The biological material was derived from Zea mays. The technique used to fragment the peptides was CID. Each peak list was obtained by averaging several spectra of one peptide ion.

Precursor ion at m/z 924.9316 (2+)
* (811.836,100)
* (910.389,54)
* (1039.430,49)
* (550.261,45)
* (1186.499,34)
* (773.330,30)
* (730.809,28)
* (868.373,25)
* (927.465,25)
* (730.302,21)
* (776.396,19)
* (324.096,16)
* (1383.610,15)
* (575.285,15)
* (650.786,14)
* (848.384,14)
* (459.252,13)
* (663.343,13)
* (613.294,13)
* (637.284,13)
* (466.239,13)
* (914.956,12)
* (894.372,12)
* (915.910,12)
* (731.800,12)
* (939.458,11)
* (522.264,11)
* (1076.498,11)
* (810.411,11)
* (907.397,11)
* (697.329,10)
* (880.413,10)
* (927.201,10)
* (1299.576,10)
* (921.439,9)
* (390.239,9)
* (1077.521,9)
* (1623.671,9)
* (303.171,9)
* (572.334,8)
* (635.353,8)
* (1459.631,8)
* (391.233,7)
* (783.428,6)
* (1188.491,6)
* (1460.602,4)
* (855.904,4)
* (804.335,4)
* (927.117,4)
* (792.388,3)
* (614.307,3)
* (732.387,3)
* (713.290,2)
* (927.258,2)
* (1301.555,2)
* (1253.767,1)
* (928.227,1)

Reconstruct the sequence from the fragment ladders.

The uncharged mass of the precursor at m/z 924.9316 (2+) is 1847.849 Da.

y ladder from the C-terminus, baseline water + proton = 19.018:
y2 303.171: +284.153 = possibly Q + R (order not shown)
y3 466.239: +163.068 = Y
y4 613.294: +147.055 = F
y(n) 773.330: +160.036 = possibly C + G (order not shown)
y(n) 910.389: +137.059 = H
y(n) 1039.430: +129.041 = E
y(n) 1186.499: +147.069 = F
y(n) 1299.576: +113.077 = L/I
From: last y ion; to: whole peptide (MH+); difference: 549.28 = a stretch of undetermined residues

b series, read from the N-terminus, beginning at a proton (1.007):
b(n) 390.239: +389.232 = a stretch of undetermined residues
b(n) 550.261: +160.022 = possibly C + G (order not shown)
b(n) 663.343: +113.082 = L/I
b(n) 810.411: +147.068 = F
b(n) 939.458: +129.047 = E
b(n) 1076.498: +137.040 = H
b(n) 1383.610: +307.112 = a stretch of undetermined residues
Between the last b ion and the whole peptide (MH+ - H2O): 447.24 = a stretch of undetermined residues

Partial sequence: <gap 389.232><gap 160.022>LFEH<gap 160.036>FY<gap 284.153>. L is written for L/I.

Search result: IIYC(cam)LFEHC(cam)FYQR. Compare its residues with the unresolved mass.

IIY accounts for the 389.232 gap (calc. 389.231).
C(cam) accounts for the 160.022 gap (calc. 160.031).
C(cam) accounts for the 160.036 gap (calc. 160.031).
QR accounts for the 284.153 gap (calc. 284.160).
Calculated mass 1847.849 Da; observed 1847.849 Da.

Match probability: 99%
Marked peaks:
| m/z | ion |
|---|---|
| 303.171 | y2 |
| 466.239 | y3 |
| 613.294 | y4 |
| 773.330 | y5 |
| 910.389 | y6 |
| 1039.430 | y7 |
| 1186.499 | y8 |
| 1299.576 | y9 |
| 1459.631 | y10 |
| 730.302 | y10(2+) |
| 811.836 | y11(2+) |
| 868.373 | y12(2+) |
| 390.239 | b3 |
| 550.261 | b4 |
| 663.343 | b5 |
| 810.411 | b6 |
| 939.458 | b7 |
| 1076.498 | b8 |
| 1383.610 | b10 |
| 792.388 | b6-H2O |
| 921.439 | b7-H2O |
| 522.264 | a4 |
| 635.353 | a5 |
| 915.910 | parent-H2O(2+) |
| 324.096 | int YC(cam) |
| 614.307 | y4 M+1 |
| 730.809 | y10(2+) M+1 |